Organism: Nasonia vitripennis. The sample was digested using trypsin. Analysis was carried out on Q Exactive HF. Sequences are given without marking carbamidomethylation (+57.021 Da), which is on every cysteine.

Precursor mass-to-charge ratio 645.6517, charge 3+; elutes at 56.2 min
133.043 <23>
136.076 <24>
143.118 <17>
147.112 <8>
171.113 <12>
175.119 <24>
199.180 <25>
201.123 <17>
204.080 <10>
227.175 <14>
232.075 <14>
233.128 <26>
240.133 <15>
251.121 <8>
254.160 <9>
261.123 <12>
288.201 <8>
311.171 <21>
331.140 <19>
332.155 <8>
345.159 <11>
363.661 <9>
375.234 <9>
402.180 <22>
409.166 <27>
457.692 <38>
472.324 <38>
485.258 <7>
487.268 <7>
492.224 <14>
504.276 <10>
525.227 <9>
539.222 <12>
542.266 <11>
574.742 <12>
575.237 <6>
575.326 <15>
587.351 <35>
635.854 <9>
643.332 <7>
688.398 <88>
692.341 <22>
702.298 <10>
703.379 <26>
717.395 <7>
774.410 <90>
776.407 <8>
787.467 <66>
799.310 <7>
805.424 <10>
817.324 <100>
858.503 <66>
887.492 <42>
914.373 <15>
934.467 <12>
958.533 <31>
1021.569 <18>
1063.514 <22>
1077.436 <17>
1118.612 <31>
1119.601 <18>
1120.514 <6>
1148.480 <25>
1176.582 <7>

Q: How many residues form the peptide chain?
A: Peptide length = 17 residues.

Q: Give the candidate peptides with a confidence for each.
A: RPSSNCDPYAVTDALIR
Certainty: confident, 99%
Competing matches: none found

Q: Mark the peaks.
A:
y1+: 175.119
y2+: 288.201
y4+: 472.324
y5+: 587.351
y6+: 688.398
y7+: 787.467
y8+: 858.503
y9+: 1021.569
y10+: 1118.612
b2+: 254.160
b5+: 542.266
b6+: 702.298
b7+: 817.324
b7++: 409.166
b8+: 914.373
b8++: 457.692
b9+: 1077.436
b9++: 539.222
b10+: 1148.480
b10++: 574.742
b7-H2O+: 799.310
LI-CO internal: 199.180
VT internal: 201.123
LI internal: 227.175
PY-CO internal: 233.128
PY internal: 261.123
imm C(cam): 133.043
imm Y: 136.076
Likely interfering peptide: GLCAIAQAESLR, 2+, precursor 644.84. Ions: b2+ 171.113, b3+ 331.140, y3+ 375.234, b4+ 402.180, y4+ 504.276, y7+ 774.410, y8+ 887.492, y9+ 958.533